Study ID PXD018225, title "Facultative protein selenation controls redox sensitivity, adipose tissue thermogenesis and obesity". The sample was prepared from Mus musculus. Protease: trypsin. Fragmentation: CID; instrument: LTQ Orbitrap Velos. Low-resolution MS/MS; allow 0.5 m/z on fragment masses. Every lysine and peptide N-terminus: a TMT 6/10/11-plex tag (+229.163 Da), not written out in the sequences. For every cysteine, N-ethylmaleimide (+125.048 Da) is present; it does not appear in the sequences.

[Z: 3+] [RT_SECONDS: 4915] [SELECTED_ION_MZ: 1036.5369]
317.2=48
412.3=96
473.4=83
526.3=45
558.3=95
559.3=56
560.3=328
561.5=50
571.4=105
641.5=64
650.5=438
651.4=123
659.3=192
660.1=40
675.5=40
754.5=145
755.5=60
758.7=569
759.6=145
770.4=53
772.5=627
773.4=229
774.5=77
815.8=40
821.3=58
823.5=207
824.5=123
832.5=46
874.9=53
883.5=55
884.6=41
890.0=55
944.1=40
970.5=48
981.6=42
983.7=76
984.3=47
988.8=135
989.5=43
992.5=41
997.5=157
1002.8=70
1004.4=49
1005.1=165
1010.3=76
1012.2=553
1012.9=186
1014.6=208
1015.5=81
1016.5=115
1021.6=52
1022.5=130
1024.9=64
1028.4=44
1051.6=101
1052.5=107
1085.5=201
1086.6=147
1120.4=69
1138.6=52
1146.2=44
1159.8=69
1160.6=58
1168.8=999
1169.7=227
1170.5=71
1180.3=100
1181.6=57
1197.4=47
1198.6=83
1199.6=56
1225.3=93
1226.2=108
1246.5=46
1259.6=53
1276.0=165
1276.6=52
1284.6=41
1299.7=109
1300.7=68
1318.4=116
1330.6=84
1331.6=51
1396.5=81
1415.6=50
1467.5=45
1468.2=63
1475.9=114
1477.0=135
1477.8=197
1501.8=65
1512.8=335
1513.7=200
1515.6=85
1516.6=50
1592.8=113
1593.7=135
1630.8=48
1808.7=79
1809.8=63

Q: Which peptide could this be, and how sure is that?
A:
#1 SLQTLPTDSSAFDTDTFCPPRPK, 0.99

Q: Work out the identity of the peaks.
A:
- 473.4: y2
- 823.5: y5
- 1051.6: y6
- 526.3: y6++
- 1198.6: y7
- 1299.7: y8
- 650.5: y8++
- 1515.6: y10
- 758.7: y10++
- 1630.8: y11
- 815.8: y11++
- 1012.2: y15++
- 1168.8: y18++
- 1225.3: y19++
- 1276.0: y20++
- 1396.5: y22++
- 317.2: b1
- 558.3: b3
- 659.3: b4
- 772.5: b5
- 970.5: b7
- 1085.5: b8
- 1259.6: b10
- 1477.8: b12
- 1592.8: b13
- 1808.7: b15
- 1318.4: b21++
- 1181.6: y7-NH3
- 754.5: b5-H2O
- 412.3: y5++ or b2-H2O
- 1330.6: b11 or y21-H2O++
- 755.5: b5-H2O M+1
- 773.4: b5 M+1
- 824.5: y5 M+1
- 1086.6: b8 M+1
- 1199.6: y7 M+1
- 1300.7: y8 M+1
- 1516.6: y10 M+1
- 1593.7: b13 M+1
- 1809.8: b15 M+1

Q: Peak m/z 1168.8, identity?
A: Peak at m/z 1168.8, assigned y18++: the last 18 residues (PTDSSAFDTDTFCPPRPK), charge 2+.

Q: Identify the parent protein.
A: Mitochondrial dynamics protein MID51 (Mief1, Q8BGV8), residues 94 to 116.

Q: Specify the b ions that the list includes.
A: b1, b3, b4, b5, b7, b8, b10, b12, b13, b15 and b21.

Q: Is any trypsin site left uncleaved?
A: Zero missed sites.